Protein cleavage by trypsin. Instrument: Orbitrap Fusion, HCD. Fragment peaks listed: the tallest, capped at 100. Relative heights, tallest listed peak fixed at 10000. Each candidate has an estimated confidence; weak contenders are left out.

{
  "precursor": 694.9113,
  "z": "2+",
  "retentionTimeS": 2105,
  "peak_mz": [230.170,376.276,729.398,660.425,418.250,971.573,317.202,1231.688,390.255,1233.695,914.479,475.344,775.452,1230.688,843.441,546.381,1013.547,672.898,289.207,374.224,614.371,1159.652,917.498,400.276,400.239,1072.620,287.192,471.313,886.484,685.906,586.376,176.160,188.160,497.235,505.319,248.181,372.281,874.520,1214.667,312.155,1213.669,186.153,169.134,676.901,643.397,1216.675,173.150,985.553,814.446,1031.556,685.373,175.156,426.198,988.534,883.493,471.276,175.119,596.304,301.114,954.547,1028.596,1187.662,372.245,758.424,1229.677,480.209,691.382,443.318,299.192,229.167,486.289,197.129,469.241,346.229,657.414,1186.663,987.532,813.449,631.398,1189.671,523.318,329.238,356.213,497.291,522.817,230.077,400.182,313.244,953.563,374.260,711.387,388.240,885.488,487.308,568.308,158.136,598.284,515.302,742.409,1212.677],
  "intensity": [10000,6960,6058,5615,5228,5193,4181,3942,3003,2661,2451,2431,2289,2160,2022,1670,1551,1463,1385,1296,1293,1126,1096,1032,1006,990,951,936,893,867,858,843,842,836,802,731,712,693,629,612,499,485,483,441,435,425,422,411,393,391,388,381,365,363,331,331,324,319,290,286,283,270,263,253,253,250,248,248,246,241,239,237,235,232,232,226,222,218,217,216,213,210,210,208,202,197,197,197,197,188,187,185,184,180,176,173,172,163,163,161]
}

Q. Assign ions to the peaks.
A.
  376.276 y1 +K(tmt)
  475.344 y2 +V
  546.381 y3 +A
  660.425 y4 +N
  775.452 y5 +D
  874.520 y6 +V
  971.573 y7 +P
  486.289 y7^2+
  1072.620 y8 +T
  317.202 b1 +(tmt)-S
  418.250 b2 +T
  515.302 b3 +P
  614.371 b4 +V
  729.398 b5 +D
  843.441 b6 +N
  914.479 b7 +A
  1013.547 b8 +V
  643.397 y4-NH3
  758.424 y5-NH3
  953.563 y7-H2O
  954.547 y7-NH3
  400.239 b2-H2O
  497.291 b3-H2O
  711.387 b5-H2O
  289.207 a1
  390.255 a2
  487.308 a3
  586.376 a4
  886.484 a7
  985.553 a8
  685.906 parent-H2O^2+
  169.134 int PV-CO
  197.129 int PV
  230.077 int DN
  301.114 int DNA
  312.155 int PVD
  400.182 int VDNA
  426.198 int PVDN
  497.235 int PVDNA
  596.304 int PVDNAV
  230.170 tag ion

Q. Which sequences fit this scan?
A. (tmt)-STPVDNAVK(tmt), confident

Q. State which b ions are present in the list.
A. b1, b2, b3, b4, b5, b6, b7 and b8.

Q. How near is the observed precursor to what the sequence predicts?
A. We calculate m/z 694.9111, so the error is +0.3 ppm.